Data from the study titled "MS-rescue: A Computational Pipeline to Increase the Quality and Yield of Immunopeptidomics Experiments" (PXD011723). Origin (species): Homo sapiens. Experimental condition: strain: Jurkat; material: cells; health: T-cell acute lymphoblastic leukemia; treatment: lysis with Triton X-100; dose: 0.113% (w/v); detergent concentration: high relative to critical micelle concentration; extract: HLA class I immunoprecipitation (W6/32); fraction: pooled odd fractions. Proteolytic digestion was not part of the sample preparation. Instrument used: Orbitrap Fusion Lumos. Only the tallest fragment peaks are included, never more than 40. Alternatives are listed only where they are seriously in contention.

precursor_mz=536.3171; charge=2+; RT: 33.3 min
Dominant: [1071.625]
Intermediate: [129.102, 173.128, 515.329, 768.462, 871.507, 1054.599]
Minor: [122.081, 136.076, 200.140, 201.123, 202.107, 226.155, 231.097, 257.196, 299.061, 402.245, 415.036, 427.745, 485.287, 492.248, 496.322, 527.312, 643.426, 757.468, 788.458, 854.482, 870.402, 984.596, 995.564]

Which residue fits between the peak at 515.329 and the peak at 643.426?
The gap is 128.097, which matches lysine (K), residue mass 128.095.

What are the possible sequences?
SLNNKILNR
Conf.: confident

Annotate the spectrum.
[(1071.625, "parent+"), (871.507, "y7+"), (515.329, "y4+"), (173.128, "a2+"), (757.468, "y6+"), (643.426, "y5+"), (402.245, "y3+"), (201.123, "b2+"), (854.482, "y7-NH3+"), (984.596, "y8+"), (427.745, "y7-NH3++"), (527.312, "parent-H2O++")]

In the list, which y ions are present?
y3, y4, y5, y6, y7 and y8.

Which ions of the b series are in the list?
b2.

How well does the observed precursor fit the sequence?
We calculate m/z 536.3171, so the error is 0.0 ppm.

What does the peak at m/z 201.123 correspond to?
That peak, m/z 201.123, is b2+: the first 2 residues (SL), charge 1+.